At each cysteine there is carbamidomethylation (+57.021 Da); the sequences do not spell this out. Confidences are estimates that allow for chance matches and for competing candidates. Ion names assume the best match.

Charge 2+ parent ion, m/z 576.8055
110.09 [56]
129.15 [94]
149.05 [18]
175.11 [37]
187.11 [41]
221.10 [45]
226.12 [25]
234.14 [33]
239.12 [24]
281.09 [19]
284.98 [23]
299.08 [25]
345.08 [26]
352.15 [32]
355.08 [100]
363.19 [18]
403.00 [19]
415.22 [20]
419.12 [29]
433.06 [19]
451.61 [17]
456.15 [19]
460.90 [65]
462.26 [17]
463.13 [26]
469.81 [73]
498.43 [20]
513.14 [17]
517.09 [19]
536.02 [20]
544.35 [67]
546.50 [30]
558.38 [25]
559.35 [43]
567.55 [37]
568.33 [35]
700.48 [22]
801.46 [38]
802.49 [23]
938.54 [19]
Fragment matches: 110.09 -> immonium H | 129.15 -> y_1-18 | 187.11 -> a_2 | 234.14 -> y_2 | 345.08 -> y_3-18 | 352.15 -> b_3 | 363.19 -> y_3 | 469.81 -> y_8(2+) | 567.55 -> parent-18(2+) | 700.48 -> y_6 | 801.46 -> y_7 | 802.49 -> y_7 13C | 938.54 -> y_8
Suggested sequence: TLHTVTHESK (prob. 98%)
Mods: none; Theoretical neutral mass: 1151.5935 Da; Matched intensity: 38%; Bonds covered: 5 of 9; Protein: ATPase, putative (Tb07.21H15.520, Q57XR3); Neutral mass: 1151.596 Da

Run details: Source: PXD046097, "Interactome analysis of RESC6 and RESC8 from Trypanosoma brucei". The sample was sourced from Trypanosoma brucei. Conditions of this sample: strain: procyclic form 29-13; material: mitochondrial extract; extract: streptavidin pulldown of biotinylated proteins; genotype: RESC6-TurboID, RESC14 RNAi. Digestion enzyme: trypsin. Instrument used: Orbitrap Fusion Lumos. Fragmentation used: HCD. Fragments were measured at unit resolution, so match them within 0.5 m/z.